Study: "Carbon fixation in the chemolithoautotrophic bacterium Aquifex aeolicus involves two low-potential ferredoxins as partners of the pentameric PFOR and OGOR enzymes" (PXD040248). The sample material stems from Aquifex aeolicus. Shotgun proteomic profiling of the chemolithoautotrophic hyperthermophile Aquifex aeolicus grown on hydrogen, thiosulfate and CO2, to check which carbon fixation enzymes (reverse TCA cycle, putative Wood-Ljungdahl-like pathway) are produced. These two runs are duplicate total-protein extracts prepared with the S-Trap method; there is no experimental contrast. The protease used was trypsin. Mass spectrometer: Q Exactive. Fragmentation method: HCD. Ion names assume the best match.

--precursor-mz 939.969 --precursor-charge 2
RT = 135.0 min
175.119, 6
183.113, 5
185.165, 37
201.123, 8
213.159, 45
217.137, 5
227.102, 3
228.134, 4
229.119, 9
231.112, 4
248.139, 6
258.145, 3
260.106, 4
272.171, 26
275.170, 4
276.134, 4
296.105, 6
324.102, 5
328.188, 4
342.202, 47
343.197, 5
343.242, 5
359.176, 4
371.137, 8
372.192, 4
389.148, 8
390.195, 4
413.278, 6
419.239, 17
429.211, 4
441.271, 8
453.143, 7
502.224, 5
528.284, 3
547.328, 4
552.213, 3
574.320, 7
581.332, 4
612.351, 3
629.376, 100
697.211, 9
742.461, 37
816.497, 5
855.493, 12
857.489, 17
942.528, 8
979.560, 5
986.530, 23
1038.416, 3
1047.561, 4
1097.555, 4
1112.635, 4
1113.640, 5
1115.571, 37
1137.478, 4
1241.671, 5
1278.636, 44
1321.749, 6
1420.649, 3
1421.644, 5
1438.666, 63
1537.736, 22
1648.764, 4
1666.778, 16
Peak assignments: y1 at 175.119, a2 at 185.165, internal VE-CO at 201.123, b2 at 213.159, internal VE at 229.119, internal VC[Carbamidomethyl] at 260.106, y2 at 272.171, internal C[Carbamidomethyl]Y-CO at 296.105, internal C[Carbamidomethyl]Y at 324.102, internal VEV at 328.188, b3 at 342.202, internal EVC[Carbamidomethyl]-H2O at 371.137, internal EVC[Carbamidomethyl] at 389.148, a4 at 413.278, y3 at 419.239, b4 at 441.271, internal C[Carbamidomethyl]YE at 453.143, internal EVC[Carbamidomethyl]Y at 552.213, y5-NH3 at 612.351, y5 at 629.376, y6 at 742.461, y7 at 857.489, y8 at 986.530, y9-H2O at 1097.555, y9 at 1115.571, b9 at 1137.478, y10 at 1278.636, y11-H2O at 1420.649, y11-NH3 at 1421.644, y11 at 1438.666, y12 at 1537.736, y13-H2O at 1648.764, y13 at 1666.778
Candidate sequences:
#1 LVEVC[Carbamidomethyl]YEEDIPIFPR	very high, 99%
Mods: carbamidomethylation on C5
Formula: C86H131N19O26S
Calculated monoisotopic mass: 1877.9233 Da
Matched intensity: 81%
Cleavages seen: 12 of 14
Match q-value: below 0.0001
From protein: D-lactate dehydrogenase (dld1, O67645)
Organism: Aquifex aeolicus
Observed mass: 1877.923 Da
Order taken from the database: L1-V2, P11-I12
Apparently also in the isolation window: QFLGVMEKPEVDSIEGLSPAIAIDQK [z=3] - y2 at 275.170, b2 at 276.134, y3 at 390.195, y5 at 574.320, y8 at 855.493, y9 at 942.528, y11 at 1112.635, y12 at 1241.671